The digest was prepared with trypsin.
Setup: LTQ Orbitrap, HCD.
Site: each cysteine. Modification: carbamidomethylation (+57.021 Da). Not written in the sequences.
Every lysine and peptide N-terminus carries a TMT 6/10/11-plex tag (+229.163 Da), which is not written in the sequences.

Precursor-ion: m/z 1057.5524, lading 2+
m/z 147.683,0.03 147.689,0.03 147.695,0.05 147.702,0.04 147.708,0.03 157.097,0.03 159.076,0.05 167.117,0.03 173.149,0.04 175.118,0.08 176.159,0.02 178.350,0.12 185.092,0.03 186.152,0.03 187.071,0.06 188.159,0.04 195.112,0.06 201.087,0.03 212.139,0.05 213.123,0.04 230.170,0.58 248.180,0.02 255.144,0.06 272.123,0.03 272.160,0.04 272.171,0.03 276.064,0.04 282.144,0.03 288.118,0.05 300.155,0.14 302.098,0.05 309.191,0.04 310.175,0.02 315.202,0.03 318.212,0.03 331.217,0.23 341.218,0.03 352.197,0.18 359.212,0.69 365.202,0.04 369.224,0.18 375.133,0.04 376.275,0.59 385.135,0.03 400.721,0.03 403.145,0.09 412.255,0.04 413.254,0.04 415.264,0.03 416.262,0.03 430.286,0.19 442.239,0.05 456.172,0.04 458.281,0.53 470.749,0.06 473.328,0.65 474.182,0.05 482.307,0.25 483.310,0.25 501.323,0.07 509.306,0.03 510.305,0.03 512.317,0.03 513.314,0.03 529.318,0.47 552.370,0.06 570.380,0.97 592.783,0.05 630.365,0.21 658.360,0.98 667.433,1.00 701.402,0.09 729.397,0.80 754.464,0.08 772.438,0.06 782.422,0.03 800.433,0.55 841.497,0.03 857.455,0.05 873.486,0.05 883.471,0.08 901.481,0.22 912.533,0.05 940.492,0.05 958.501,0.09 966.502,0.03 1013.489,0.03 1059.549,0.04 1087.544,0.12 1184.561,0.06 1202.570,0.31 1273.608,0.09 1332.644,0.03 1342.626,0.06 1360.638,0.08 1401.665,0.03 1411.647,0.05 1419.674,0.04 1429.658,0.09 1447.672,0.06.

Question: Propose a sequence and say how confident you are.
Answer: EVAEAATGEDASSPPPK - 0.99

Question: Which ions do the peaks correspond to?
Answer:
ion	m/z
internal SP-CO	157.097
internal TG	159.076
internal PP-CO	167.117
internal SP	185.092
internal GE	187.071
internal PP	195.112
internal AE	201.087
tag ion	230.170
internal AEA	272.123
internal SPP	282.144
internal TGE	288.118
internal VAE	300.155
internal GED	302.098
a1	331.217
b1	359.212
y1	376.275
internal TGED	403.145
a2	430.286
b2	458.281
y2	473.328
a3	501.323
b3	529.318
y3-H2O	552.370
y3	570.380
a4	630.365
b4	658.360
y4	667.433
a5	701.402
b5	729.397
y5	754.464
a6	772.438
b6-H2O	782.422
b6	800.433
y6	841.497
a7	873.486
b7-H2O	883.471
b7	901.481
y7	912.533
b8-H2O	940.492
b8	958.501
a9	1059.549
b9	1087.544
b10-H2O	1184.561
b10	1202.570
b11	1273.608
a12	1332.644
b12-H2O	1342.626
b12	1360.638
a13	1419.674
b13-H2O	1429.658
b13	1447.672